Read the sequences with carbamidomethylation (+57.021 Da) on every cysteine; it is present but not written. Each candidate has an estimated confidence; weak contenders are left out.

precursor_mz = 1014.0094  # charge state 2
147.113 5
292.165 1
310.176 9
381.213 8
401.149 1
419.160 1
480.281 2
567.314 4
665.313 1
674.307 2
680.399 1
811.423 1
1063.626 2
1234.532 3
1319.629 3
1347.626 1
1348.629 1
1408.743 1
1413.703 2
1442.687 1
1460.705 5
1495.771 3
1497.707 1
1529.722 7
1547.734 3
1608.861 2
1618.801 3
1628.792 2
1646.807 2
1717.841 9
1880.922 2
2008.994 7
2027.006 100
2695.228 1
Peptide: MGTELSTEDRNLLSVAYK (confidence 99%)
Modified residues: none | Molecular formula: C86H143N23O31S | Calculated monoisotopic mass: 2026.0041 Da | Precursor mass error: +0.1 ppm | Explained intensity: 92% | Bond coverage: 11 of 17 | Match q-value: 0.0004 | Species: Nematostella vectensis | Stretches of unproven order: M1-E4, T7-D9, R10-N11
What each peak is:
mz,ion
147.113,y1
310.176,y2
381.213,y3
480.281,y4
567.314,y5
680.399,y6
1063.626,y9
1408.743,y12
1495.771,y13
1608.861,y14
419.160,b4
1234.532,b11
1347.626,b12
1460.705,b13
1547.734,b14
1646.807,b15
1717.841,b16
1880.922,b17
292.165,y2-H2O
401.149,b4-H2O
665.313,b12-H2O 2+
1442.687,b13-H2O
1529.722,b14-H2O
1628.792,b15-H2O
1319.629,a12
1618.801,a15
2027.006,precursor
1348.629,b12 isotope

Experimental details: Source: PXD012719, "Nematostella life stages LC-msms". This sample is of Nematostella vectensis origin. Proteins were digested with trypsin. What were the spectra measured on? Q Exactive. Where isotope peaks gave a fragment's charge, it was converted to its singly charged m/z.